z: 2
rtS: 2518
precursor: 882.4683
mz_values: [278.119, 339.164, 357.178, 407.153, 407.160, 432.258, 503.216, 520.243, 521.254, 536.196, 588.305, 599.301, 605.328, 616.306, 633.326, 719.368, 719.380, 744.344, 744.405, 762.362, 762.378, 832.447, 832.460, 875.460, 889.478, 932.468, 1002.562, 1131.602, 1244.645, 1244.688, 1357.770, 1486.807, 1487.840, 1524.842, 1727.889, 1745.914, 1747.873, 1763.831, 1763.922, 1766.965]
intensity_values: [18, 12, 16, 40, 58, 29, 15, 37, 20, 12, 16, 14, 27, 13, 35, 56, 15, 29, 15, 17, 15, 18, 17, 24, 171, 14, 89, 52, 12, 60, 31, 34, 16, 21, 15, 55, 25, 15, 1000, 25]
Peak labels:
432.26,y3 +REK
719.37,y6 +TAD
832.45,y7 +I
889.48,y8 +G
1002.56,y9 +L
1131.60,y10 +E
1244.69,y11 +L
1357.77,y12 +L
1486.81,y13 +E
278.12,b2 +YN
407.15,b3 +E
520.24,b4 +L
633.33,b5 +L
762.36,b6 +E
875.46,b7 +L
932.47,b8 +G
503.22,b4-NH3
616.31,b5-NH3
605.33,a5
1763.92,p
357.18,internal-NEL
Peptide: YNELLELGITADREK (confidence 0.99)
Mods: none | Chemical formula: C77H126N20O27 | Calculated monoisotopic mass: 1762.9101 Da | Mass error: +6.8 ppm | Share of listed intensity explained: 81% | Source protein: Cytidylate kinase (cmk, A0A3M7LD92) | Position in protein: 160-174 | Organism: Chryseobacterium nematophagum

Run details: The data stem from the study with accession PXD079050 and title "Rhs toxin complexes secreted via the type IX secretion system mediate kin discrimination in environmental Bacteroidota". Organism of origin: Chryseobacterium nematophagum. The sample: material: culture supernatant (secreted proteins); time: overnight culture; extract: TCA precipitation. Enzyme: trypsin. Source instrument: timsTOF HT.